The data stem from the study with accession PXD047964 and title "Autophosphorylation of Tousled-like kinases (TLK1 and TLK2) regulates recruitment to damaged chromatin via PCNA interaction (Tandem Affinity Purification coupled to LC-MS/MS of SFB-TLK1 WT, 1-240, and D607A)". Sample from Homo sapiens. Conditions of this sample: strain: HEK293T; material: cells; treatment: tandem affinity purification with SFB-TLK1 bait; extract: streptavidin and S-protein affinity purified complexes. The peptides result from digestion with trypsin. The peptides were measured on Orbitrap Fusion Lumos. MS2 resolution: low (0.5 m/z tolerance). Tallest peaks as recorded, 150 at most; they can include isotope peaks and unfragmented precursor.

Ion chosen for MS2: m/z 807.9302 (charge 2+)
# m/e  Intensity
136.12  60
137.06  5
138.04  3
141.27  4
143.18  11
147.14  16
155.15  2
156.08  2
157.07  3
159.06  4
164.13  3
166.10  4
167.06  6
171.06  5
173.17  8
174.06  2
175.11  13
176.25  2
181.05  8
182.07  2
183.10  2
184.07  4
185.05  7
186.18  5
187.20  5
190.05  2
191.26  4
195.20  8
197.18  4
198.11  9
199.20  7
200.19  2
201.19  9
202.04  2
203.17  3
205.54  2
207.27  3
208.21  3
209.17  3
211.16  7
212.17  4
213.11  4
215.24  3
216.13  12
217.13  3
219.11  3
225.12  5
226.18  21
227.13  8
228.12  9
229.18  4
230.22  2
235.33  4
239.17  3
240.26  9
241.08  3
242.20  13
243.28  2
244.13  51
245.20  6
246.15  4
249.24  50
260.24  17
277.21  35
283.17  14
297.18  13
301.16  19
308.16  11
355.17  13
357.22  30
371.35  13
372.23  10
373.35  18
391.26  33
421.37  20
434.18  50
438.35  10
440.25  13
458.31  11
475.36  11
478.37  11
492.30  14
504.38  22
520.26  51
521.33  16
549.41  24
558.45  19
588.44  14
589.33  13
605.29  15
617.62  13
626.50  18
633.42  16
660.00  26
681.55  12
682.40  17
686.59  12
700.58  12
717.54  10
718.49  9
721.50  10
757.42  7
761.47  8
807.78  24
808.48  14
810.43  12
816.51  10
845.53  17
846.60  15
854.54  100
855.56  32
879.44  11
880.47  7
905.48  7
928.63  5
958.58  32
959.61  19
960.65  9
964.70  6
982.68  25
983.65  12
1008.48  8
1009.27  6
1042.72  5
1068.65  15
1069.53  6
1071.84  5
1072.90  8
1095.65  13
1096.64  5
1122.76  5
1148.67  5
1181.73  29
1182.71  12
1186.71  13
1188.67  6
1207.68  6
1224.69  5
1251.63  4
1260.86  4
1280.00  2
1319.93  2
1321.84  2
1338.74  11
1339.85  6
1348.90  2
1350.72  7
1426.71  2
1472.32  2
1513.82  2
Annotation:
  297.18 y2 +YD
  434.18 y3 +H
  757.42 y6 +PII
  854.54 y7 +P
  982.68 y8 +K
  1095.65 y9 +I
  1224.69 y10 +E
  1338.74 y11 +N
  277.21 b2 +YL
  391.26 b3 +N
  520.26 b4 +E
  633.42 b5 +I
  761.47 b6 +K
  1068.65 b9 +PPI
  1181.73 b10 +I
  1207.68 y10-NH3
  249.24 a2
  492.30 a4
  605.29 a5
  521.33 b4 isotope
  855.56 y7 isotope
  983.65 y8 isotope
  1069.53 b9 isotope
  1096.64 y9 isotope
  1182.71 b10 isotope
  1339.85 y11 isotope
Candidate peptides:
* YLNEIKPPIIHYD (confidence 99%)
Formula: C77H115N17O21
Monoisotopic mass: 1613.8453 Da
Error: +0.3 ppm
Explained intensity: 33%
Measured neutral mass: 1613.846 Da
Peptide ends: one end was not made by the enzyme
Order taken from the database: Y1-L2, P8-I9, Y12-D13